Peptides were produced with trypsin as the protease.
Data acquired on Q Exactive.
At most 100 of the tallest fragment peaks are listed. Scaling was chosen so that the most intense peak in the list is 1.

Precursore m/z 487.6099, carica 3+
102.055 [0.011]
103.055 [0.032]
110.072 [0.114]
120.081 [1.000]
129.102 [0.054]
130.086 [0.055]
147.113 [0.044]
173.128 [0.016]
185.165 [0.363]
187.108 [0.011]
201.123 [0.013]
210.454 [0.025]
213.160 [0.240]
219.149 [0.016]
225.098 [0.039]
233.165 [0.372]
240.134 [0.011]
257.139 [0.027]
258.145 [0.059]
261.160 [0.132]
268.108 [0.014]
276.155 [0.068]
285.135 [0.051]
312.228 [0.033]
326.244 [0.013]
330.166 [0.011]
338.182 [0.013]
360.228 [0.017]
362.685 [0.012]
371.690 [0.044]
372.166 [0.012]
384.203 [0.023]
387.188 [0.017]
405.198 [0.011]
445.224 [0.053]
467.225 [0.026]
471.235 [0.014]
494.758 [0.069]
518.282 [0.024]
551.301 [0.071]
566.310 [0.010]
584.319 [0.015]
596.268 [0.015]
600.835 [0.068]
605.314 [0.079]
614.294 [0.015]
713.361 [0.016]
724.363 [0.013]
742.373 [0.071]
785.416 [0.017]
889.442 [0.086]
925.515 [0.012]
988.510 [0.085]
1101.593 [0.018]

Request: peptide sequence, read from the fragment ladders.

Converting the precursor at m/z 487.6099 (3+) to neutral mass gives 1459.808 Da.

y ladder (C-terminus first), start = water + proton (19.018):
y1 147.113: +128.095 = K
y2 276.155: +129.042 = E
y3 405.198: +129.043 = E
y4 518.282: +113.084 = L/I
y5 605.314: +87.032 = S
y6 742.373: +137.059 = H
y7 889.442: +147.069 = F
y8 988.510: +99.068 = V
y9 1101.593: +113.083 = L/I
The last y ion falls 359.22 short of MH+, which corresponds to a gap that this step does not resolve

In the b series, reading runs from the N-terminus and begins at a proton (1.007):
b2 261.160: +260.153 = a gap, perhaps F + L/I
b3 360.228: +99.068 = V

These singly charged ions give only part of the sequence: <260.153>VLVFHSLEEK. Leu and Ile weigh the same, so both are written L.

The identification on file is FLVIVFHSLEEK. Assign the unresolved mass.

- FL: calculated 260.152, observed 260.153
Total: 1459.808 Da calculated, 1459.808 Da from the precursor.

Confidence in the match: 99%
Ion assignments:
* 120.081 = imm F
* 233.165 = a2
* 185.165 = internal LV-CO
* 213.160 = internal LV
* 261.160 = b2
* 110.072 = imm H
* 889.442 = y7
* 988.510 = y8
* 605.314 = y5
* 551.301 = y9++
* 742.373 = y6
* 494.758 = y8++
* 276.155 = y2
* 600.835 = y10++
* 258.145 = y2-H2O
* 130.086 = y1-NH3
* 129.102 = y1-H2O
* 445.224 = y7++
* 285.135 = internal FH
* 371.690 = y6++
* 147.113 = y1
* 225.098 = internal HS
* 312.228 = internal VIV
* 257.139 = internal FH-CO
* 467.225 = internal HSLE
* 518.282 = y4
* 384.203 = internal VFH
* 1101.593 = y9
* 387.188 = y3-H2O
* 360.228 = b3
* 173.128 = internal SL-CO
* 471.235 = internal VFHS
* 724.363 = y6-H2O
* 338.182 = internal HSL
* 201.123 = internal SL
* 326.244 = internal LVI
* 362.685 = y6-H2O++
* 372.166 = internal FHS
* 405.198 = y3
* 330.166 = internal SLE
* 102.055 = imm E